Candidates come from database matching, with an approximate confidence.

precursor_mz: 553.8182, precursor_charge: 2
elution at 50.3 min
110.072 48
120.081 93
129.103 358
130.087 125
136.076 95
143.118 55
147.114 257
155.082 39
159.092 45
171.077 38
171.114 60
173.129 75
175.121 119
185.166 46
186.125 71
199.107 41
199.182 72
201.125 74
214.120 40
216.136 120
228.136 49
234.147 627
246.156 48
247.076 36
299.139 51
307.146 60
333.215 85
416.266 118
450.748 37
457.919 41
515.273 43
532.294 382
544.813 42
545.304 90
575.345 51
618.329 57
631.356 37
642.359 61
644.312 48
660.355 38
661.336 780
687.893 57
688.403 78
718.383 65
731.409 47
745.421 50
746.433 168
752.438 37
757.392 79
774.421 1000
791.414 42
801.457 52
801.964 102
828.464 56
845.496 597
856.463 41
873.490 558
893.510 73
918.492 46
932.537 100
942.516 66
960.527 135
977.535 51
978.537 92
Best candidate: RIFDELVSK (confidence 0.99)
Mods: none
Elemental formula: C50H83N13O15
Mass error: +7.8 ppm
Share of listed intensity explained: 67%
Bond coverage: 5 of 8
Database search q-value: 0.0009
Neutral mass: 1105.622 Da
Ion assignments: 147.114 [y1] | 234.147 [y2] | 333.215 [y3] | 575.345 [y5] | 532.294 [b4] | 661.336 [b5] | 774.421 [b6] | 873.490 [b7] | 960.527 [b8] | 129.103 [y1-18] | 130.087 [y1-17] | 216.136 [y2-18] | 644.312 [b5-17] | 757.392 [b6-17] | 856.463 [b7-17] | 942.516 [b8-18] | 845.496 [a7] | 544.813 [p-18^2] | 545.304 [p-17^2] | 120.081 [immonium F]

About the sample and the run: Enzymatic digestion was performed using trypsin. Data were collected with HCD fragmentation on Orbitrap Fusion Lumos.